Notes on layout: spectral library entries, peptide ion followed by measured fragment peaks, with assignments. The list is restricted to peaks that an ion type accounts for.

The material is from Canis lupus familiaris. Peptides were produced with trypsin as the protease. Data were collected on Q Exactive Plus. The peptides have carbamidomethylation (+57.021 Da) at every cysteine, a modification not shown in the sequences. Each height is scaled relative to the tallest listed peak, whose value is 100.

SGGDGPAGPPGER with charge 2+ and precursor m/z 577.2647
87.0558	20	GG-CO internal
88.0398	6	immonium D
112.0872	4	immonium R-NH3
115.0504	5	GG internal
117.0659	12	a2
127.0866	22	GP-CO internal
141.1022	11	PA-CO internal
145.0607	35	b2
155.0814	30	GP internal
169.0970	12	PA internal
173.0558	10	GD internal
175.1188	29	y1
202.0822	23	b3
226.1182	13	GPA internal
230.0773	9	GGD internal
270.1070	5	DGP internal
283.1397	5	GPAG internal
287.0995	7	GGDG internal
304.1624	4	y2
317.1083	11	b4
356.1202	13	b5-H2O
361.1836	8	y3
374.1309	7	b5
381.1765	4	PPGE internal
390.7033	21	y8^2
419.2167	7	y9^2
458.2352	19	y4
524.2090	6	b7-H2O
555.2884	79	y5
612.3096	100	y6
683.3465	40	y7
780.4008	53	y8
837.4214	37	y9
Confidence: almost certain

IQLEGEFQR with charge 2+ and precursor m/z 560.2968
84.0449	9	immonium E-H2O
86.0969	100	immonium L/I
101.0712	8	immonium Q
102.0554	8	immonium E
112.0872	4	immonium R-NH3
120.0809	13	immonium F
159.0779	2	EG-CO internal
175.1189	16	y1
187.0712	2	EG internal
214.1548	4	a2
242.1497	21	b2
276.1335	2	FQ internal
286.1503	3	y2-NH3
303.1783	2	y2
450.2462	6	y3
494.7471	4	y8-H2O^2
636.3096	14	y5
765.3509	12	y6
878.4365	26	y7
989.4681	4	y8-NH3
1006.4960	2	y8
Confidence: highly likely